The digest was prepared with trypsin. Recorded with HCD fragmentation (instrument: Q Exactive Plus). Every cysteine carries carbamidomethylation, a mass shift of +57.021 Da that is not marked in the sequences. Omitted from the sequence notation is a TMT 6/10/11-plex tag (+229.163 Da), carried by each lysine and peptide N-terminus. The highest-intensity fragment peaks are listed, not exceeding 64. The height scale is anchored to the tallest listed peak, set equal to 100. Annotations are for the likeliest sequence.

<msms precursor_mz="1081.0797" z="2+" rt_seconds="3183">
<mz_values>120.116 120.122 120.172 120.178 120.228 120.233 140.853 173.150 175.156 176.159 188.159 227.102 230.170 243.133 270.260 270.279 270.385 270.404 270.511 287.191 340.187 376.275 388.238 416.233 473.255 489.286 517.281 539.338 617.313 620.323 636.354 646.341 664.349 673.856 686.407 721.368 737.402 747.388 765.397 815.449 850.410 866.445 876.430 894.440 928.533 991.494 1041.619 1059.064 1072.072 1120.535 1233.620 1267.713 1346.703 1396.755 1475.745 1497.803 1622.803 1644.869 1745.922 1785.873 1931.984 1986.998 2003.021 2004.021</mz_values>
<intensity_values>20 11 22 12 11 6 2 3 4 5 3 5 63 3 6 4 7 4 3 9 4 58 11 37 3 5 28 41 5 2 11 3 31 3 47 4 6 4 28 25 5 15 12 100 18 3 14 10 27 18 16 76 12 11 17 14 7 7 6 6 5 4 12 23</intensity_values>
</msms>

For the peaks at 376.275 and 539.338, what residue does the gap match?
Observed 163.063, residue mass 163.063, matched to tyrosine (Y).

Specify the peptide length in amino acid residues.
Length: 14 residues.

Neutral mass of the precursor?
2160.145 Da, from (m/z − 1.00728) × 2.

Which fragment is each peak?
894.440 = b6, 1267.713 = y8, 230.170 = cleaved tag, 376.275 = y1, 686.407 = y3, 539.338 = y2, 416.233 = b2, 664.349 = b4, 517.281 = b3, 765.397 = b5, 1072.072 = precursor-H2O²⁺, 815.449 = y4, 928.533 = y5, 1120.535 = b8, 1475.745 = b11, 1233.620 = b9, 866.445 = a6, 1497.803 = y10, 1041.619 = y6, 1346.703 = b10, 876.430 = b6-H2O, 1396.755 = y9, 636.354 = a4, 388.238 = a2, 287.191 = b1, 1622.803 = b12, 1644.869 = y11, 1745.922 = y12, 737.402 = a5, 1785.873 = b13, 489.286 = a3, 227.102 = internal-EP, 747.388 = b5-H2O, 340.187 = internal-PEL, 991.494 = b7, 243.133 = internal-EL, 646.341 = b4-H2O

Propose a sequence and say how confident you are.
GETFTEPELLEFYK
Confidence: high

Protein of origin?
Transaldolase (E8L03_20695, A0ABX6NLS1), residues 53 to 66 (shared; other genes: 1).